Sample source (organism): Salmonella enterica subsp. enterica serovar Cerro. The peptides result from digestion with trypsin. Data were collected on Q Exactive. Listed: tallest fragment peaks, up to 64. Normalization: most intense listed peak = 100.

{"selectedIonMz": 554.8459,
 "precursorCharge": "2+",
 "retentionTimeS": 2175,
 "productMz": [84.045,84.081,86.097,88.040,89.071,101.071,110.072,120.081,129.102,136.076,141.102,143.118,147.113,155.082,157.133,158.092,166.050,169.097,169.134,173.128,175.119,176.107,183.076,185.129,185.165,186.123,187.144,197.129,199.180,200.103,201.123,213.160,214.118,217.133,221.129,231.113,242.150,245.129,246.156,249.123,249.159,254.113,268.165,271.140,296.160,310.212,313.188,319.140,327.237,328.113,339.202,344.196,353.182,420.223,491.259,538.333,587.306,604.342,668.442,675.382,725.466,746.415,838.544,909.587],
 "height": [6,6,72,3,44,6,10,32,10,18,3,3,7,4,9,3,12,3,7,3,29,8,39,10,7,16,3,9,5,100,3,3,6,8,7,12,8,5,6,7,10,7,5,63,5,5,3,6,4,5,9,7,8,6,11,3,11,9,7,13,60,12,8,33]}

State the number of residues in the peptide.
Length: 11 residues.

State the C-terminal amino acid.
Arginine (R).

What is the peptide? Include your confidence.
AQALGLPVLAR
Confidence in the match: 99%
Alternatives: -

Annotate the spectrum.
imm. Q-NH3 at 84.05; imm. L/I at 86.10; imm. Q at 101.07; AL-CO internal at 157.13; y1-NH3 at 158.09; PV-CO internal at 169.13; y1 at 175.12; b2-NH3 at 183.08; AL internal at 185.13; VL-CO internal at 185.17; PV internal at 197.13; b2 at 200.10; VL internal at 213.16; ALG internal at 242.15; y2 at 246.16; b3-NH3 at 254.11; GLP internal at 268.17; b3 at 271.14; LPV internal at 310.21; QAL internal at 313.19; y5-NH3 at 538.33; y6 at 668.44; y7 at 725.47; y8 at 838.54; y9 at 909.59

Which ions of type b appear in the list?
b2 and b3.

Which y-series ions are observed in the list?
y1, y2, y6, y7, y8 and y9.